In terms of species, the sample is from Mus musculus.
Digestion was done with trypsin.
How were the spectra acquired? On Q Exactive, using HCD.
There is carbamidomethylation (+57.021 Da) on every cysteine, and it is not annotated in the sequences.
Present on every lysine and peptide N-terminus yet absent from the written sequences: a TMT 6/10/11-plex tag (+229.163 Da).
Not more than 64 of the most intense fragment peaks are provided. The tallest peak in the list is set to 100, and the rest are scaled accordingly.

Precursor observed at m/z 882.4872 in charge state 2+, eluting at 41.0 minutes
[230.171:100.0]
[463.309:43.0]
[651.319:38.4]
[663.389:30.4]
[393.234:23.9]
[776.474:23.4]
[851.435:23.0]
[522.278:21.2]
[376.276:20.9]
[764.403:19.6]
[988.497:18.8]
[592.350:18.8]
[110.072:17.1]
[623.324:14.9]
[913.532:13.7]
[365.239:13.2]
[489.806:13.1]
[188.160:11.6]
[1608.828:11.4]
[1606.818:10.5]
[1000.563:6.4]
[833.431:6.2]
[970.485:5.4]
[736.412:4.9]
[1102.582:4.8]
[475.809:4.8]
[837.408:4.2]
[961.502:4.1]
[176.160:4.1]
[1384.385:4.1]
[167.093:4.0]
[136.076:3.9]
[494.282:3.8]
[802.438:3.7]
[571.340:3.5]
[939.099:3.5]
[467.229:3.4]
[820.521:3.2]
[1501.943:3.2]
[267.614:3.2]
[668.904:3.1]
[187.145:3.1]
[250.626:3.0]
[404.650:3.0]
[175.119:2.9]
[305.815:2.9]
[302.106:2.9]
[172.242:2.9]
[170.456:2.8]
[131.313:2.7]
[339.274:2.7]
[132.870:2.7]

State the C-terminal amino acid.
Lysine, symbol K.

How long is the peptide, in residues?
Residues: 11.

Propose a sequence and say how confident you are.
YEELSHLAESK (0.99)

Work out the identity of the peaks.
376.276,y1+
463.309,y2+
592.350,y3+
663.389,y4+
776.474,y5+
913.532,y6+
1000.563,y7+
393.234,b1+
522.278,b2+
651.319,b3+
764.403,b4+
851.435,b5+
988.497,b6+
833.431,b5-H2O+
970.485,b6-H2O+
365.239,a1+
494.282,a2+
623.324,a3+
736.412,a4+
467.229,int. ELSH
110.072,imm H
136.076,imm Y
230.171,intact tag

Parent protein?
Utrophin (Utrn, E9Q6R7), residues 1318 to 1328.

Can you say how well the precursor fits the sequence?
The error is +5.2 ppm relative to the theoretical m/z of 882.4826.

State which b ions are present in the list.
b1, b2, b3, b4, b5 and b6.

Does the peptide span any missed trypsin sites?
None.